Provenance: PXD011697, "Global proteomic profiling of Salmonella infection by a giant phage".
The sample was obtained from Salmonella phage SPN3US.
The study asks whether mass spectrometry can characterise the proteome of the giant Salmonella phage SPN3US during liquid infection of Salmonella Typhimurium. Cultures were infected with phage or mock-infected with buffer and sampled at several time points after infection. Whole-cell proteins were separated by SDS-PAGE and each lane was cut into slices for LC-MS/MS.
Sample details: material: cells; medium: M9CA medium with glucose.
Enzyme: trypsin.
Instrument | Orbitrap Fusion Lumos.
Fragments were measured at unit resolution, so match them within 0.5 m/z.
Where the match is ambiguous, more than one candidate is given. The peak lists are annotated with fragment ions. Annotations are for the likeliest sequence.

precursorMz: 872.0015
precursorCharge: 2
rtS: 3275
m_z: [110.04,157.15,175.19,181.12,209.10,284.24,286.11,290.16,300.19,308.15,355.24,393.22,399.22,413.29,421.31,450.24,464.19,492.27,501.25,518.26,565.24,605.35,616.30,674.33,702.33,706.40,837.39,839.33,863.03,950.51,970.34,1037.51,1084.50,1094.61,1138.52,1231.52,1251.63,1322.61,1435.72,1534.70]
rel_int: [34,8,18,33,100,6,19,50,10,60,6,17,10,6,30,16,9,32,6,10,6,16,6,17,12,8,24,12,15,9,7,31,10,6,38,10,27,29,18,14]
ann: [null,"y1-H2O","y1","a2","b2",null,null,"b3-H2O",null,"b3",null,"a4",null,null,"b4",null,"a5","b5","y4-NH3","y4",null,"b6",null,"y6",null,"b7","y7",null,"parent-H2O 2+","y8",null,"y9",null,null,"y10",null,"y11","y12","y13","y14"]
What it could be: {"HAVIALTSIYGVGK[+57.0215]TR": 0.70}
Neutral mass: 1741.988 Da